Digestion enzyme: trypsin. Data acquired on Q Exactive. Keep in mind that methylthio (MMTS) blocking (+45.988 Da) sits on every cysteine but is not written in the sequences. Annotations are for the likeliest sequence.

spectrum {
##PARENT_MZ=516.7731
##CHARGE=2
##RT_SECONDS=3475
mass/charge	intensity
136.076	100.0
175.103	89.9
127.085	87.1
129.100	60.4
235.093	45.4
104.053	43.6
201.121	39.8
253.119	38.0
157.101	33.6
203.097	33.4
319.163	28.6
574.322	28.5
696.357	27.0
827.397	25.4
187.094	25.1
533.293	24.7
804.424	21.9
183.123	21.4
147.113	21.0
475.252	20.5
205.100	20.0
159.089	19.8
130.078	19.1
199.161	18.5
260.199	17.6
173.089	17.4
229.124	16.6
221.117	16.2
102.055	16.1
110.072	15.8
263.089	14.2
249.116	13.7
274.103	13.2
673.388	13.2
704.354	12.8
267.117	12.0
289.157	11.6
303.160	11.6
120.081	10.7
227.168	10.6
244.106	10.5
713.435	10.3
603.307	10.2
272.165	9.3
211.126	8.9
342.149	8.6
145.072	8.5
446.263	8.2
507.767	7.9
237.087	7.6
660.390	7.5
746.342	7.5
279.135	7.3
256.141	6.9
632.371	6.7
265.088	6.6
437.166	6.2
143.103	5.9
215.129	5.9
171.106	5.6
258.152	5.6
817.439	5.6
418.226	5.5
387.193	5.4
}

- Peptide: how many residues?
  It contains 10 residues.

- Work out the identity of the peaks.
  147.113 y1 +K, 319.163 y3 +GD, 418.226 y4 +V, 475.252 y5 +G, 574.322 y6 +V, 673.388 y7 +V, 804.424 y8 +M, 229.124 y5-H2O++, 342.149 b3-H2O, 102.055 a1, 201.121 a2, 507.767 precursor-H2O++, 104.053 Imm-M

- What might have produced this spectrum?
  #1 EVMVVGVGDK 99%